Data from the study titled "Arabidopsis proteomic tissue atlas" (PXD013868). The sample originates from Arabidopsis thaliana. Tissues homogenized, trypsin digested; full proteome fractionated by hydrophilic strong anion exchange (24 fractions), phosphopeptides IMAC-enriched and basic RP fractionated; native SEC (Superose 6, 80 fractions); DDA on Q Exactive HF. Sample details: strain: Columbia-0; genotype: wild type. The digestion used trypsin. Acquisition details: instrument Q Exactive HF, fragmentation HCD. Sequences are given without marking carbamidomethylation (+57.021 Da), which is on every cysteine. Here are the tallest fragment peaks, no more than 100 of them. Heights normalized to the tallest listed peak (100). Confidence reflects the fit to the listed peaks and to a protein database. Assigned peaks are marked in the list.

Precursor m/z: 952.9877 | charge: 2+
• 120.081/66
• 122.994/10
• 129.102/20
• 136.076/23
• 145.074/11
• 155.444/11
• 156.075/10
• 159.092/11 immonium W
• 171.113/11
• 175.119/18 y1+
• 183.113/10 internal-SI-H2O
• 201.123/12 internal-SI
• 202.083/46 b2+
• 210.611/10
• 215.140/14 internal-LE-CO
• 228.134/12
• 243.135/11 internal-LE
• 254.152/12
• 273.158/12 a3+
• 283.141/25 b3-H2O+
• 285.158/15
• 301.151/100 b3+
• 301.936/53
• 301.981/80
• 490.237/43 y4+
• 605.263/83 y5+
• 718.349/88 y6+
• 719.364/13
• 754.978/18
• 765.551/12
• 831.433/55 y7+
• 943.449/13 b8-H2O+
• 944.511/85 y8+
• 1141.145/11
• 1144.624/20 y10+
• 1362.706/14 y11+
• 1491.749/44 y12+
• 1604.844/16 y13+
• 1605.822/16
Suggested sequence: NSVLEW[Dioxidation]SILLIDNSNR (90%)
Modified residues: dioxidation on W6; Calculated monoisotopic mass: 1903.9640 Da; Mass error: -1.6 ppm; Matched intensity: 63%; Cleavages seen: 11 of 15; Neutral mass: 1903.961 Da; Order taken from the database: N1-S2, S7-I8, N13-N15